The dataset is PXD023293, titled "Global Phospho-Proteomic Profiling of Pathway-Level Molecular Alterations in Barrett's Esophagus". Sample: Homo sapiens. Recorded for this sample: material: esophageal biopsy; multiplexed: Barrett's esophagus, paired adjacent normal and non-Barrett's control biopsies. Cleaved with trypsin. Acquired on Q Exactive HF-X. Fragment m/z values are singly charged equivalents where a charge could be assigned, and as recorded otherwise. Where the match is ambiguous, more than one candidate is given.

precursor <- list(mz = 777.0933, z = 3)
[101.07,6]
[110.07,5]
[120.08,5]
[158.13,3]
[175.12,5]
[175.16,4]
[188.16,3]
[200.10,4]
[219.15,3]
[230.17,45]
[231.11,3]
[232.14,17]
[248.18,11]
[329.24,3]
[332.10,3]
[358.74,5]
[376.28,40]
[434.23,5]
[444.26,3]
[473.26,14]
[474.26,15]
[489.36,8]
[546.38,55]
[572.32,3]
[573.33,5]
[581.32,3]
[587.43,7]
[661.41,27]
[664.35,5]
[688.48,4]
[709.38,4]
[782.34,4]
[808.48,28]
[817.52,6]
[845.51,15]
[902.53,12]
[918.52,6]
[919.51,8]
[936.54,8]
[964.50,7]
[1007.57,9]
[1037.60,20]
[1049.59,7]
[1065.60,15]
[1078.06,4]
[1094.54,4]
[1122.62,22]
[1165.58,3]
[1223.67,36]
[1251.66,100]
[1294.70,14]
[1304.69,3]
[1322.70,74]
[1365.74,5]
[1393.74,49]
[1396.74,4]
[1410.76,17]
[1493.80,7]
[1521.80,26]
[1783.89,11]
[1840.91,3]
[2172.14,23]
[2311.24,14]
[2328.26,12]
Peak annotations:
376.28,y1 +K(+229.16)
489.36,y2 +L
546.38,y3 +G
661.41,y4 +D
808.48,y5 +F
936.54,y6 +Q
1007.57,y7 +A
587.43,b1 +(+229.16)-K(+229.16)
358.74,b2(2+) +E
845.51,b3 +E
902.53,b4 +G
1065.60,b5 +Y
1122.62,b6 +G
1251.66,b7 +E
1322.70,b8 +A
1393.74,b9 +A
1521.80,b10 +Q
1783.89,b12 +FD
1840.91,b13 +G
918.52,y6-18
919.51,y6-17
1304.69,b8-18
688.48,a2
817.52,a3
1037.60,a5
1223.67,a7
1294.70,a8
1365.74,a9
1493.80,a10
200.10,AQ internal
101.07,Q immonium
120.08,F immonium
230.17,cleaved tag
Ranking:
  (+229.16)-K(+229.16)EEGYGEAAQFDGLK(+229.16) (almost certain, 99%)
Elemental formula: C96[13C]12H168N21[15N]3O32
Explained intensity: 76%
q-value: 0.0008
Taxon: Homo sapiens